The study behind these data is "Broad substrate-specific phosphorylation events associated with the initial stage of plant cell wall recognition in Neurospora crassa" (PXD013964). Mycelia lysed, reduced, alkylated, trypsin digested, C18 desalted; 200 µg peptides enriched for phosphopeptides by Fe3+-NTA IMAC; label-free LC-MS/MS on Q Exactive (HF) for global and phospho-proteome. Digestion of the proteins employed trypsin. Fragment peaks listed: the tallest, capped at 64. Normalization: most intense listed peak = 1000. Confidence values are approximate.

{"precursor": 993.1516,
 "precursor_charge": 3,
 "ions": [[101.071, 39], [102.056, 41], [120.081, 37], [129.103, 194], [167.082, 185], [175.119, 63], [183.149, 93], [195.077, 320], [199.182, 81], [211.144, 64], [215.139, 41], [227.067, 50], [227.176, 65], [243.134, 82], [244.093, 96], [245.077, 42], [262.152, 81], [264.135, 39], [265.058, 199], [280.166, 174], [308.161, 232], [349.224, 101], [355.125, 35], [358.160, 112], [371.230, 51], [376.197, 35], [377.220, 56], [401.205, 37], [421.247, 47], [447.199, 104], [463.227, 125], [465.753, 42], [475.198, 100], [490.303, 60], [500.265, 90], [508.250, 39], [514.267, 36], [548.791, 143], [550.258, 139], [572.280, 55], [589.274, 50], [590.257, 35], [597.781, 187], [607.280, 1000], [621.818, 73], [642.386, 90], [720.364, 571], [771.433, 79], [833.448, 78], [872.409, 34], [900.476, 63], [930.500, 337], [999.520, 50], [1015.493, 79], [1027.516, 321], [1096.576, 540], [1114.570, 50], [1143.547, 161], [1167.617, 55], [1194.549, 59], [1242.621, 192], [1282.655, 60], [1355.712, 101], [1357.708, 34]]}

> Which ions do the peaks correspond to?
y1 +R 175.12, y2 +S 262.15, y3 +N 376.20, y4 +S 463.23, y5 +S 550.26, y6 +G 607.28, y7 +I 720.36, y8 +I 833.45, y9 +P 930.50, y9^2+ 465.75, y11 +PS(ph) 1194.55, y11^2+ 597.78, b3 +KLE 371.23, b6 +TGL 642.39, b7 +E 771.43, b8 +E 900.48, b9 +D 1015.49, b9^2+ 508.25, b10 +Q 1143.55, b10^2+ 572.28, b11 +V 1242.62, b11^2+ 621.82, b12 +I 1355.71, y6-H2O 589.27, y6-NH3 590.26, y10-H3PO4 999.52, y10-H3PO4^2+ 500.27, y11-H3PO4 1096.58, y11-H3PO4^2+ 548.79, y12-H3PO4 1167.62, y13-H3PO4 1282.66, internal PI-CO 183.15, internal II-CO 199.18, internal PI 211.14, internal LE-CO 215.14, internal ED-H2O 227.07, internal II 227.18, internal LE 243.13, internal DQ 244.09, internal ED 245.08, internal PS(ph) 265.06, internal IED 358.16, internal LETG 401.21, internal PS(ph)PI 475.20, imm Q 101.07, imm E 102.06

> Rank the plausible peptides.
1) KLETGLEEDQVIIEDAPS(ph)PIIGSSNSR (high, 99%)